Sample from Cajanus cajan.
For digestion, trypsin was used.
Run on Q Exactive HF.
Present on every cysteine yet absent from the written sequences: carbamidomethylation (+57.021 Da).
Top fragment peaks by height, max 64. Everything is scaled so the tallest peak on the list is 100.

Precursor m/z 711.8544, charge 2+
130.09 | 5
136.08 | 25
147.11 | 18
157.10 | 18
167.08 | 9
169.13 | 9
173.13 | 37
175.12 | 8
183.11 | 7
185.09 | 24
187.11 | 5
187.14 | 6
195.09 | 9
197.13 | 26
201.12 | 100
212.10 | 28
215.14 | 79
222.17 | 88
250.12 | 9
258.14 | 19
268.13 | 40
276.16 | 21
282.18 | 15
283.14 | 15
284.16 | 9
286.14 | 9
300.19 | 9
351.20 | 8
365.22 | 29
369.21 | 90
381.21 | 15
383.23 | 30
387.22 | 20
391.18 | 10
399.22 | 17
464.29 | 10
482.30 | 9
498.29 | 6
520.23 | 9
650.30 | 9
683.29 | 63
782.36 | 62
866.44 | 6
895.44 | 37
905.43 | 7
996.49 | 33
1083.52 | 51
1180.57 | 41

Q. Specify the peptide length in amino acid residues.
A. It has 12 residues.

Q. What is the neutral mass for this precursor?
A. 1421.694 Da, calculated as (m/z − 1.00728) × 2.

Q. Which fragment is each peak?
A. y1-NH3 (130.09); imm. Y (136.08); y1 (147.11); a2 (215.14); y2-H2O (258.14); internal PST-H2O (268.13); y2 (276.16); internal PST (286.14); y3 (391.18); internal IPST (399.22); internal PSTIV (498.29); y4 (520.23); y5 (683.29); y6 (782.36); y7 (895.44); y8 (996.49); y9 (1083.52); y10 (1180.57)

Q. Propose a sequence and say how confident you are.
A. EIPSTIVYEDEK, probability 99%